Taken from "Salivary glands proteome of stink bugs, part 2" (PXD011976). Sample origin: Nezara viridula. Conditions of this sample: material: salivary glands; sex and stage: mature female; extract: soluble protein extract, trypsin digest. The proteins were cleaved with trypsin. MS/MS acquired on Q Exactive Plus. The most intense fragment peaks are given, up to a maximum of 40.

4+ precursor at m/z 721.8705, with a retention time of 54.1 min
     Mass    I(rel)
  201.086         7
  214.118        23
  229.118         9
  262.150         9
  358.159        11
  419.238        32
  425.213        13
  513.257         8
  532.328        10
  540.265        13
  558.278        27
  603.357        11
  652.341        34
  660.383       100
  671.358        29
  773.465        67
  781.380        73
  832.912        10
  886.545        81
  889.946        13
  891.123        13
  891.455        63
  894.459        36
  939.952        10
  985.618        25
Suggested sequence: NVPGGHNLFVQDKEVENLIENLYSR
Confidence: good, 90%
Monoisotopic mass: 2883.4515 Da
Matched intensity: 29%
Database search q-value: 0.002
Protein's organism: Nezara viridula
Measured neutral mass: 2883.453 Da
Stretches of unproven order: N1-V2, P3-G5, H6-L18, N21-Y23, S24-R25
Explained peaks:
y2 +SR	262.150
y5 +NLY	652.341
y6 +E	781.380
y7 +I	894.459
y23(3+)	891.123
b2 +NV	214.118
b5 +PGG	425.213
internal EVE	358.159